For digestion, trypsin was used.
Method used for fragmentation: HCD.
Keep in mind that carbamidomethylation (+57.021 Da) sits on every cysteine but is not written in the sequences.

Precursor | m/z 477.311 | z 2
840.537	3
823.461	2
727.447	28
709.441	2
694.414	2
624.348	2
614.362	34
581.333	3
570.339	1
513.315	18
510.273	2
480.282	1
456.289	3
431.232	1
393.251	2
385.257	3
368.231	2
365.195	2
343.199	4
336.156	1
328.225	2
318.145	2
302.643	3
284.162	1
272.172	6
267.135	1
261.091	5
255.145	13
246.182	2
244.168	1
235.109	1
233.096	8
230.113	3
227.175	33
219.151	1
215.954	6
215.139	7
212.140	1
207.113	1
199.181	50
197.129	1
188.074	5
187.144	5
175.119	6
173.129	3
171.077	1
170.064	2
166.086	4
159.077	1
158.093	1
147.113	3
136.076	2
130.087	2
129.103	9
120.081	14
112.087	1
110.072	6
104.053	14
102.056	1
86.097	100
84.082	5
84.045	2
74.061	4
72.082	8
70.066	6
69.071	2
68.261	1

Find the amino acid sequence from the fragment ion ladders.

The precursor sits at m/z 477.311 with charge 2+, so the neutral mass is 952.607 Da.

Beginning at water plus a proton (19.018), read the y ions from the C-terminus:
y1 175.119: +156.101 = R
y2 272.172: +97.053 = P
y3 385.257: +113.085 = L/I
y4 456.289: +71.032 = A
y5 513.315: +57.026 = G
y6 614.362: +101.047 = T
y7 727.447: +113.085 = L/I
y8 840.537: +113.090 = L/I
Remaining mass between the last y ion and MH+: 113.08 = L/I

Matched peptide: ILITGALPR. Calculated mass: 952.607 Da. Telling L from I takes more than these masses.

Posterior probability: 99%
Marked peaks:
- imm P, 70.066
- imm T, 74.061
- imm L/I, 86.097
- imm R-NH3, 112.087
- y1-NH3, 158.093
- int. TG, 159.077
- y1, 175.119
- int. IT-CO, 187.144
- int. IT-H2O, 197.129
- a2, 199.181
- int. IT, 215.139
- b2, 227.175
- int. TGA, 230.113
- y2-NH3, 255.145
- y2, 272.172
- int. LIT, 328.225
- int. ITGA, 343.199
- y3-NH3, 368.231
- y3, 385.257
- y4, 456.289
- y5, 513.315
- y6, 614.362
- y7-H2O, 709.441
- y7, 727.447
- y8, 840.537
Probable second peptide in the scan: MEITSFVK (2+, m/z 477.75): y1 147.113, y2 246.182, b2 261.091, y3 393.251, y4 480.282, y5 581.333, y6 694.414, y7 823.461